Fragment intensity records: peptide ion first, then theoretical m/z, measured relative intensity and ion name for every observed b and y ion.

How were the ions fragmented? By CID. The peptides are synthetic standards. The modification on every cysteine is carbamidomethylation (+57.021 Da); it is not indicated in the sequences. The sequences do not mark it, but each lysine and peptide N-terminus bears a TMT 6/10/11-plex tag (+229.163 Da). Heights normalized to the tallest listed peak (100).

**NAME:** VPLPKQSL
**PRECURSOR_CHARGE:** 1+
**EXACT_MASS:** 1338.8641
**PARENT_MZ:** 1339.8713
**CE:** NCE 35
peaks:
1011.640 : 100 y7+
801.503 : 41 y5+
1121.745 : 8 b6+
993.686 : 7 b5+
1208.777 : 4 b7+
539.375 : 3 b3+
704.450 : 1 y4+
914.587 : 1 y6+

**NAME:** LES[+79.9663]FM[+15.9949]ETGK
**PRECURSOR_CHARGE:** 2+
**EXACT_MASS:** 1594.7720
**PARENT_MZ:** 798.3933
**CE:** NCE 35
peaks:
957.491 : 100 y6+
472.297 : 84 b2+
534.345 : 81 y3+
376.276 : 79 y1+
1062.442 : 43 b6+
433.297 : 41 y2+
1124.490 : 41 y7+
663.387 : 37 y4+
343.254 : 35 b1+
810.423 : 17 y5+
639.295 : 14 b3+
933.399 : 14 b5+
1220.511 : 11 b8+
562.748 : 6 y7++
786.364 : 5 b4+
1253.532 : 5 y8+
479.249 : 3 y6++
627.270 : 3 y8++
1163.489 : 2 b7+

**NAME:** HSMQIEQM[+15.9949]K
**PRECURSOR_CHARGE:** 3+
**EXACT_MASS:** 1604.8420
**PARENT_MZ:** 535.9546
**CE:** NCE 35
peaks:
478.247 : 100 b6++
376.276 : 69 y1+
615.794 : 61 b8++
357.184 : 56 b4++
523.311 : 55 y2+
651.370 : 49 y3+
713.360 : 38 b4+
413.726 : 31 b5++
826.444 : 27 b5+
780.412 : 21 y4+
326.189 : 20 y3++
447.252 : 20 y5++
585.302 : 19 b3+
542.276 : 17 b7++
955.487 : 15 b6+
390.710 : 13 y4++
511.281 : 12 y6++
454.261 : 8 b2+
262.159 : 7 y2++
367.229 : 6 b1+
576.801 : 4 y7++
893.496 : 4 y5+
620.317 : 2 y8++
293.154 : 1 b3++
1083.545 : 1 b7+

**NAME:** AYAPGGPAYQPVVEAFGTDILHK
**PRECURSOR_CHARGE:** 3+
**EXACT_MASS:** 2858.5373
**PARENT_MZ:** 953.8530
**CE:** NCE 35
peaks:
1205.615 : 100 b10+
535.308 : 41 b3+
1012.599 : 41 y7+
376.276 : 34 y1+
914.493 : 34 b8+
513.335 : 33 y2+
1077.557 : 32 b9+
1159.667 : 32 y8+
746.403 : 28 b6+
827.972 : 26 y13++
626.419 : 22 y3+
1242.642 : 22 b22++
1654.937 : 20 y13+
854.530 : 19 y5+
1230.704 : 19 y9+
739.503 : 18 y4+
1359.747 : 17 y10+
464.271 : 15 b2+
1057.578 : 15 y17++
1458.815 : 14 y11+
1163.126 : 13 y20++
689.382 : 12 b5+
1500.805 : 12 b13+
615.856 : 10 y9++
729.911 : 9 y11++
1198.644 : 9 y21++
843.456 : 8 b7+
973.533 : 7 y15++
427.768 : 6 y5++
506.803 : 5 y7++
580.337 : 5 y8++
1086.089 : 5 y18++
1114.599 : 5 y19++
1280.176 : 5 y22++
1401.736 : 5 b12+
1700.885 : 5 b15+
301.207 : 4 b1+
779.446 : 4 y12++
1629.847 : 4 b14+
370.255 : 3 y4++
478.292 : 3 y6++
892.001 : 3 y14++
1009.051 : 3 y16++
1557.884 : 3 y12+
632.361 : 2 b4+
1847.953 : 2 b16+

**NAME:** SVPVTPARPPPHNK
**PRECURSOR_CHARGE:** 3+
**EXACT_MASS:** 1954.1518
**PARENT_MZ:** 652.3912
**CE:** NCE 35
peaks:
770.451 : 100 y12++
519.319 : 25 b8++
918.536 : 23 y6+
416.271 : 20 b2+
317.202 : 16 b1+
621.867 : 15 y9++
459.772 : 13 y6++
819.986 : 10 y13++
713.440 : 9 b5+
724.430 : 8 y4+
612.392 : 7 b4+
821.483 : 7 y5+
573.341 : 6 y8++
376.276 : 5 y1+
411.245 : 5 y5++
490.319 : 5 y2+
672.391 : 4 y10++
616.372 : 3 b10++
627.378 : 3 y3+
733.427 : 3 b12++
881.529 : 3 b7+
314.192 : 2 y3++
362.719 : 2 y4++
537.822 : 2 y7++
567.845 : 2 b9++
721.925 : 2 y11++
790.449 : 2 b13++
1037.630 : 2 b8+
513.323 : 1 b3+
810.492 : 1 b6+
1242.727 : 1 y9+

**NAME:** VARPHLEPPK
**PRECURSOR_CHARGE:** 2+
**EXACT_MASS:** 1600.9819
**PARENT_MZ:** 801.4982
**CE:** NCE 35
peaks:
1032.615 : 100 b7+
570.381 : 80 y3+
376.276 : 44 y1+
1046.620 : 14 y7+
473.328 : 13 y2+
556.377 : 13 b3+
903.573 : 13 b6+
699.424 : 5 y4+
790.489 : 5 b5+
400.276 : 3 b2+
516.811 : 3 b7++
613.864 : 3 b9++
637.383 : 3 y9++
812.508 : 3 y5+
1226.721 : 3 b9+
1273.758 : 3 y9+
329.239 : 2 b1+
565.338 : 2 b8++
601.864 : 2 y8++
1129.668 : 2 b8+
653.430 : 1 b4+
949.567 : 1 y6+

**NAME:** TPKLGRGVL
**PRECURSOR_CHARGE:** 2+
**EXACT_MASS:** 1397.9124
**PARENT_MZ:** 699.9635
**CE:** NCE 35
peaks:
534.858 : 100 y8++
1068.709 : 90 y8+
634.416 : 73 b8++
556.371 : 48 b6++
331.218 : 31 b1+
584.882 : 19 b7++
614.398 : 10 y6+
478.321 : 9 b5++
501.314 : 9 y5+
785.529 : 6 b3+
955.634 : 6 b5+
898.613 : 5 b4+
971.656 : 3 y7+
231.170 : 2 y2+
444.293 : 2 y4+
449.810 : 2 b4++
288.192 : 1 y3+
486.332 : 1 y7++

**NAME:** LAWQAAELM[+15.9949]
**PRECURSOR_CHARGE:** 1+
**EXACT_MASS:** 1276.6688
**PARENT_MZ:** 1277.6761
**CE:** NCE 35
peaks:
1112.630 : 100 b8+
999.546 : 92 b7+
870.503 : 33 b6+
799.466 : 29 b5+
728.429 : 28 b4+
600.371 : 11 b3+
414.291 : 5 b2+
864.392 : 2 y7+